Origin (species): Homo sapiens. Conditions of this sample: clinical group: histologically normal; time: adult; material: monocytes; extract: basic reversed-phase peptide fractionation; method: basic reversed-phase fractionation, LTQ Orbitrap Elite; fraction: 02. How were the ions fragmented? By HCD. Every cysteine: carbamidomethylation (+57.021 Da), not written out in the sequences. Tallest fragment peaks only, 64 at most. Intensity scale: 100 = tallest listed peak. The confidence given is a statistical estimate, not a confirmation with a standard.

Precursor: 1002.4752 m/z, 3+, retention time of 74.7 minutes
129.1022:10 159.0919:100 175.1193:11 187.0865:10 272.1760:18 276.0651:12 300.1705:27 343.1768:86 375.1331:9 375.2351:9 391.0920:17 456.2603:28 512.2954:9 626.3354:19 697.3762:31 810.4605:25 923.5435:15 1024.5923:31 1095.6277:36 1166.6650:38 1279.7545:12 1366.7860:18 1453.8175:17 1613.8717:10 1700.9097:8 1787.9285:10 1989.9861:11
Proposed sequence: [Carbamyl]-LWLADCDVSDSSCSSLAATLLANHSLR (near certain, 99%)
Calculated mass: 3004.4019 Da; Precursor error: +0.6 ppm; Matched intensity: 96%; Cleavages seen: 17 of 26; Species: Homo sapiens; Residues the ladder does not order: L1-W2, A4-V8, S9-D10, S11-C13, S25-L26
Assignments:
| m/z | ion |
|---|---|
| 129.10 | a1 |
| 159.09 | imm W |
| 175.12 | y1 |
| 272.18 | internal WL-CO |
| 276.07 | internal DC |
| 300.17 | internal WL |
| 343.18 | b2 |
| 375.13 | internal CDV |
| 375.24 | y3 |
| 391.09 | internal DCD |
| 456.26 | b3 |
| 512.30 | y4 |
| 626.34 | y5 |
| 697.38 | y6 |
| 810.46 | y7 |
| 923.54 | y8 |
| 1024.59 | y9 |
| 1095.63 | y10 |
| 1166.67 | y11 |
| 1279.75 | y12 |
| 1366.79 | y13 |
| 1453.82 | y14 |
| 1787.93 | y17 |
| 1989.99 | y19 |